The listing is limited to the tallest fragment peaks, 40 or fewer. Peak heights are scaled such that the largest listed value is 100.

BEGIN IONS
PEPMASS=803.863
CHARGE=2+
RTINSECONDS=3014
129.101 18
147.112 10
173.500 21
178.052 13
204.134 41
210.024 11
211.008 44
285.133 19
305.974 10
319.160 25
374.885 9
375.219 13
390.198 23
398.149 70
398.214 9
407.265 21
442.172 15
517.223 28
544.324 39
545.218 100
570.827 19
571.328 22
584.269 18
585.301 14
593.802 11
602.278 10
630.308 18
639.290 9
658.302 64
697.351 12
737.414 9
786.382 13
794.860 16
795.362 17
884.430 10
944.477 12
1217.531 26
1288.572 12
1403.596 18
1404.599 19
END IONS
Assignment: LGREEPAMSMDAN[Deamidated]GK
How sure: 90%
Monoisotopic mass: 1605.7127 Da; Matched intensity: 28%; Cleavages seen: 6 of 14; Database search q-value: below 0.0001; Source protein: Coatomer subunit beta' (Copb2, O55029); Protein positions: 299-313; Organism: Mus musculus; Precursor neutral mass: 1605.711 Da; Order not fixed by the main ion series: L1-E5, P6-M8, S9-D11
Labelled peaks:
| m/z | ion |
|---|---|
| 129.10 | y1-H2O |
| 147.11 | y1 |
| 204.13 | y2 |
| 319.16 | y3 |
| 390.20 | y4 |
| 585.30 | b5 |
| 794.86 | precursor-H2O²⁺ |
| 795.36 | precursor-NH3²⁺ |
| 884.43 | b8 |
| 1217.53 | b11 |
| 1288.57 | b12 |
| 1403.60 | b13 |
| 1404.60 | b13 iso1 |

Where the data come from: Species sampled: Mus musculus. Digested with trypsin. The mass spectrometer used was Orbitrap Fusion Lumos, with HCD as the fragmentation method.